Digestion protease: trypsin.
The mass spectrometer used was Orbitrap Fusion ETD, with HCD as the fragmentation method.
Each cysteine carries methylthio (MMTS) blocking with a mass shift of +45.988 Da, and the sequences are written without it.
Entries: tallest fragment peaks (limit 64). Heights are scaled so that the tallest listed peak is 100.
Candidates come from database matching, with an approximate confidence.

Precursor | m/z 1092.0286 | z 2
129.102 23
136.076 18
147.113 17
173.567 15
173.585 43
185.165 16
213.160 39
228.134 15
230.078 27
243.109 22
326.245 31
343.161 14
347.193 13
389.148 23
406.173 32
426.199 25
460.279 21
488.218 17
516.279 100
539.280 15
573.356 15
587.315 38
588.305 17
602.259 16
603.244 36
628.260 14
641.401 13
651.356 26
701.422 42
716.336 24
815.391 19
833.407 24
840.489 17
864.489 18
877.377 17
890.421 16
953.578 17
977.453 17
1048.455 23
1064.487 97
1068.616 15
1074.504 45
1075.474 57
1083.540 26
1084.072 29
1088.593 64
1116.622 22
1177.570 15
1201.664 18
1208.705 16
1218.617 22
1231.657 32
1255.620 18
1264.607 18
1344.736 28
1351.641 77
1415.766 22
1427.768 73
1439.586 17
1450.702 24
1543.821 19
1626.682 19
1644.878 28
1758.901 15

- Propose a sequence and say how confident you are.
  QNYVDLVSSLSSSSEAPSQGK
Reliability: very high

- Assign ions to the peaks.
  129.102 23 y1-H2O
136.076 18 imm(Y)
147.113 17 y1
173.567 15 unassigned
173.585 43 unassigned
185.165 16 unassigned
213.160 39 unassigned
228.134 15 unassigned
230.078 27 unassigned
243.109 22 b2
326.245 31 unassigned
343.161 14 unassigned
347.193 13 unassigned
389.148 23 b3-NH3
406.173 32 b3
426.199 25 unassigned
460.279 21 unassigned
488.218 17 b4-NH3
516.279 100 y5
539.280 15 unassigned
573.356 15 unassigned
587.315 38 y6
588.305 17 unassigned
602.259 16 b5-H2O
603.244 36 b5-NH3
628.260 14 unassigned
641.401 13 unassigned
651.356 26 unassigned
701.422 42 unassigned
716.336 24 unassigned
815.391 19 b7-NH3
833.407 24 unassigned
840.489 17 unassigned
864.489 18 unassigned
877.377 17 unassigned
890.421 16 y9
953.578 17 unassigned
977.453 17 y10
1048.455 23 unassigned
1064.487 97 y11
1068.616 15 unassigned
1074.504 45 unassigned
1075.474 57 unassigned
1083.540 26 unassigned
1084.072 29 unassigned
1088.593 64 unassigned
1116.622 22 unassigned
1177.570 15 y12
1201.664 18 unassigned
1208.705 16 unassigned
1218.617 22 unassigned
1231.657 32 unassigned
1255.620 18 unassigned
1264.607 18 y13
1344.736 28 unassigned
1351.641 77 y14
1415.766 22 unassigned
1427.768 73 unassigned
1439.586 17 unassigned
1450.702 24 y15
1543.821 19 unassigned
1626.682 19 unassigned
1644.878 28 unassigned
1758.901 15 unassigned